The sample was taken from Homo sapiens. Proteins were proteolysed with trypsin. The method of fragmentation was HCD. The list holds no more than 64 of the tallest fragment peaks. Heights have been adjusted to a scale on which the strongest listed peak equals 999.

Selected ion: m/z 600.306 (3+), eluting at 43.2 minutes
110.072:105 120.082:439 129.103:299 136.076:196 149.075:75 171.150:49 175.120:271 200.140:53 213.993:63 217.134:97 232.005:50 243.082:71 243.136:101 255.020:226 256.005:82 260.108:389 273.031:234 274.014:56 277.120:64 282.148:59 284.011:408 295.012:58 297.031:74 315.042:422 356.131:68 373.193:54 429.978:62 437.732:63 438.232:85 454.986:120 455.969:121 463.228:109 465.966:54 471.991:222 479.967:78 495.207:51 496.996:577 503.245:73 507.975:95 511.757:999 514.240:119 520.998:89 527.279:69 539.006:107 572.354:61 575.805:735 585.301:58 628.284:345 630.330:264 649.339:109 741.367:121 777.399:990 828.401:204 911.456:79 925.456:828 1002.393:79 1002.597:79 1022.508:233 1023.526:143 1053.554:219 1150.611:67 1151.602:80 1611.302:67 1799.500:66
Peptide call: KMQLEFPPSLNSHDR
Confidence in the match: 99%
Chemical formula: C78H123N23O24S
Explained intensity: 49%
Protein match: DNA-binding protein SMUBP-2 (IGHMBP2, P38935)
Stretches of unproven order: K1-E5, S12-D14
Labelled peaks: 110.072: Imm-H | 120.082: Imm-F | 175.120: y_1 | 243.136: internal-LE | 260.108: internal-MQ | 277.120: internal-EF | 282.148: internal-PPS | 373.193: internal-MQL | 437.732: b_7^2 | 463.228: y_8^2 | 503.245: y_9-NH3^2 | 511.757: y_9^2 | 514.240: y_4 | 628.284: y_5 | 630.330: b_5 | 741.367: y_6 | 777.399: b_6 | 828.401: y_7 | 925.456: y_8 | 1022.508: y_9